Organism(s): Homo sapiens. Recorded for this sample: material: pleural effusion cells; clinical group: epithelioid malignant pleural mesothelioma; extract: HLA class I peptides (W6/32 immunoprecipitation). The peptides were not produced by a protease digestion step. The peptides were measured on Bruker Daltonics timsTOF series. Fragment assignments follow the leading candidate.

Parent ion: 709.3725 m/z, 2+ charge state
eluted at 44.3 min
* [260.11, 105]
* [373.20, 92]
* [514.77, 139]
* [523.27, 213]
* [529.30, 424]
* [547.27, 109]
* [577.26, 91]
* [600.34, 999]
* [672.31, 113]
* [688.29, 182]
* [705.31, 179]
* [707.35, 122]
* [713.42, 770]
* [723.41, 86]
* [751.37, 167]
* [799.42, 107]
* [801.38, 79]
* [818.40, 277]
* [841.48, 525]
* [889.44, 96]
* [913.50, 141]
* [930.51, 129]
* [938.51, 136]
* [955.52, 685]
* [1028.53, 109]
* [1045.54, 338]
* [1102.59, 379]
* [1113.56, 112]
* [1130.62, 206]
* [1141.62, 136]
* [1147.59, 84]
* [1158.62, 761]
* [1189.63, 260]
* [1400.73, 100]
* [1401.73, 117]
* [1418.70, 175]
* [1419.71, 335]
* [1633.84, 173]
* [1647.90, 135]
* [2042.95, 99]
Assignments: 373.20 -> y4, 529.30 -> y5 +R, 600.34 -> y6 +A, 713.42 -> y7 +I, 841.48 -> y8 +Q, 955.52 -> y9 +N, 1102.59 -> y10 +F, 1189.63 -> y11 +S, 577.26 -> b5, 705.31 -> b6 +Q, 818.40 -> b7 +I, 889.44 -> b8 +A, 1045.54 -> b9 +R, 523.27 -> b9++, 1158.62 -> b10 +L, 938.51 -> y9-NH3, 688.29 -> b6-NH3, 801.38 -> b7-NH3, 1130.62 -> a10
Proposed sequence: DLSFNQIARLPSG
Assignment confidence: 99%
Lower-ranked matches: none close
Precursor error: -4.0 ppm; Matched intensity: 71%; Backbone bonds with an ion: 9 of 12; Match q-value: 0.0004; From protein: Lumican (LUM, P51884); Stretches of unproven order: D1-L2, P11-G13